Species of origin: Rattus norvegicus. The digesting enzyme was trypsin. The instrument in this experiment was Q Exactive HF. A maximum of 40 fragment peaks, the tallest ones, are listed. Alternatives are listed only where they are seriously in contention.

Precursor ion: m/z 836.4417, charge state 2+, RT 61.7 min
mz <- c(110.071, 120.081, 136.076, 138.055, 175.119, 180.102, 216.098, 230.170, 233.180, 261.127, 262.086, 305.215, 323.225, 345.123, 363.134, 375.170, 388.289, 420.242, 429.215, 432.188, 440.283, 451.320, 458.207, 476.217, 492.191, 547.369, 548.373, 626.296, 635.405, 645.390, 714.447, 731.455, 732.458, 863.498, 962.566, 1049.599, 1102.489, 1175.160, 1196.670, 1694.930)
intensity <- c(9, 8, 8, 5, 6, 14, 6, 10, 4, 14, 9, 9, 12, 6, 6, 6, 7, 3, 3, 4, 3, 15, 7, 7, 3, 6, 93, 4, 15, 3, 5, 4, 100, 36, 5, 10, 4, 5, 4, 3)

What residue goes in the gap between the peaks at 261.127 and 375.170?
The interval measures 114.043 and matches asparagine (N), residue mass 114.043.

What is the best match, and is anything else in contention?
IM(+15.99)NTFSVMPSPK(+304.21), 99%

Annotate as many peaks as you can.
732.458 = y4, 548.373 = y2, 863.498 = y5, 451.320 = y1, 635.405 = y3, 261.127 = b2, 1049.599 = y7, 262.086 = int M(+15.99)N, 305.215 = whole tag, 120.081 = imm(F), 476.217 = b4, 458.207 = b4-H2O, 345.123 = int M(+15.99)NT-H2O, 363.134 = int M(+15.99)NT, 375.170 = b3, 216.098 = int NT, 962.566 = y6, 714.447 = y4-H2O, 1196.670 = y8

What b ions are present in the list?
b2, b3 and b4.

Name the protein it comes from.
Tubulin beta-2A chain (Tubb2a, P85108), residues 163 to 174 (not unique: other genes encoding it, 3).

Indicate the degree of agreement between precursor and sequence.
Expected m/z 836.4421; deviation -0.5 ppm.